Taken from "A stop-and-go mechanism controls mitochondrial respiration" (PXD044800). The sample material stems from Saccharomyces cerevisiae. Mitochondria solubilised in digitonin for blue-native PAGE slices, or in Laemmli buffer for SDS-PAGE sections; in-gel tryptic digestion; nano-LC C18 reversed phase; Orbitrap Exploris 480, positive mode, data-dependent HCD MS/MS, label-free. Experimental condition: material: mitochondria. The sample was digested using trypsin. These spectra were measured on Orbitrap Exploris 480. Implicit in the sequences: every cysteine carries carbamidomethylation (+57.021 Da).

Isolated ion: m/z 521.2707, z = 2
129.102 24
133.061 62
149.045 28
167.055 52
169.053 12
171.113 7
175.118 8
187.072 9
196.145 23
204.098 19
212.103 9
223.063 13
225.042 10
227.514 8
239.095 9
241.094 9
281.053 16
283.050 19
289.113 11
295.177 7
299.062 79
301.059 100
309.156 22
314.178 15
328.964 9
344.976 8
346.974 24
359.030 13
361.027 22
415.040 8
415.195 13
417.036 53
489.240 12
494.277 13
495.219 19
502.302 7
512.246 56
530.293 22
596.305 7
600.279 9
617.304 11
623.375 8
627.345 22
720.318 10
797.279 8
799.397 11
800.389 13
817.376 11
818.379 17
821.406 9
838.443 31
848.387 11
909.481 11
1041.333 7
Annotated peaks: 133.061 [y1] | 204.098 [y2] | 415.195 [y4] | 512.246 [y5] | 530.293 [b5] | 627.345 [b6] | 314.178 [b6(2+)] | 838.443 [b8] | 909.481 [b9] | 187.072 [y2-17] | 495.219 [y5-17] | 502.302 [a5] | 289.113 [internal NSS] | 309.156 [internal PPN]
Assignment: KINSSPPNAN (confidence 60%)
Precursor neutral mass: 1040.527 Da